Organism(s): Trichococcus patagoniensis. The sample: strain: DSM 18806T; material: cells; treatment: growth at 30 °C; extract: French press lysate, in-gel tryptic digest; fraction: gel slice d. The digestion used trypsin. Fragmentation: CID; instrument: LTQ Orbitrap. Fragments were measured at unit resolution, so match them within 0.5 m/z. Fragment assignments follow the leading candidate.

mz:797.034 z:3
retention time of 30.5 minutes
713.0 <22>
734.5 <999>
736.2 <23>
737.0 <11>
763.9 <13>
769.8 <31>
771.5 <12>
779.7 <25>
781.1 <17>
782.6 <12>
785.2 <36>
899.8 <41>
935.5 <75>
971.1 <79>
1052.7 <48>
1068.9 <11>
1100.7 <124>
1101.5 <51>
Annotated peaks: {"899.8": "y17^2", "935.5": "y18^2 +A", "971.1": "y19^2 +A", "1052.7": "y20^2 +Y", "1100.7": "y21^2 +P", "734.5": "y21^3"}
Peptide call: STPYAAQMAAEAAAKVSM(ox)ENGM(ox)K, probability 0.40; or STPYAAQM(ox)AAEAAAKVSM(ox)ENGMK, probability 0.25; or STPYAAQM(ox)AAEAAAKVSMENGM(ox)K, probability 0.25
These differ only in where the modification sits.
Protein: Small ribosomal subunit protein uS11 (rpsK, A0A2T5IP70) | Protein positions: 57-79 | Organism: Trichococcus patagoniensis | Neutral mass: 2388.080 Da